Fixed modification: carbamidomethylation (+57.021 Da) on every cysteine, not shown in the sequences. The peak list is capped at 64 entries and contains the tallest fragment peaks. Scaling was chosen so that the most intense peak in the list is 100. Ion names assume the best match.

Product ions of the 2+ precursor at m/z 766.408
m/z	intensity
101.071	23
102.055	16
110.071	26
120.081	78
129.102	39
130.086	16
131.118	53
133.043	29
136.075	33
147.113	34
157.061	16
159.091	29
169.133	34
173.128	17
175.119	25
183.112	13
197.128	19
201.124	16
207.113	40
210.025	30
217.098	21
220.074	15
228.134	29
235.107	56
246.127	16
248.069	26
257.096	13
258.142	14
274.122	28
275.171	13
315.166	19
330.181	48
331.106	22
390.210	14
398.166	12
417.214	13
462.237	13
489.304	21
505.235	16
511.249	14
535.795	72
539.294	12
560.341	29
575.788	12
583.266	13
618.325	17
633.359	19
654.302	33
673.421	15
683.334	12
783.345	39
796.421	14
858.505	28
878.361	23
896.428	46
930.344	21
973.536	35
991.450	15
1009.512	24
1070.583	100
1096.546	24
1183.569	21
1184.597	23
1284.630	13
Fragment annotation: 147.113 y1, 275.171 y2, 489.304 y4, 560.341 y5, 673.421 y6, 858.505 y8, 973.536 y9, 1070.583 y10, 535.795 y10++, 235.107 b2, 462.237 b4, 129.102 y1-H2O, 130.086 y1-NH3, 258.142 y2-NH3, 217.098 b2-H2O, 330.181 b3-H2O, 207.113 a2, 315.166 internal-SIN, 398.166 internal-PN[Deamidated]GQ, 511.249 internal-PN[Deamidated]GQI, 101.071 Q immonium, 120.081 F immonium
Possible identities:
  FSINPN[Deamidated]GQIATLQK - 99%
PTMs: deamidation on N6 | Formula: C68H110N18O22 | Monoisotopic mass: 1530.8042 Da | Source protein: Protocadherin Fat 2 (FAT2, Q9NYQ8) | Location: 2529-2542 | Species: Homo sapiens

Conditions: The sample was taken from Homo sapiens. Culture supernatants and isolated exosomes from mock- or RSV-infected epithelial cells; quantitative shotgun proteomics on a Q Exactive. Protease for the digest: trypsin. Dissociation method: HCD.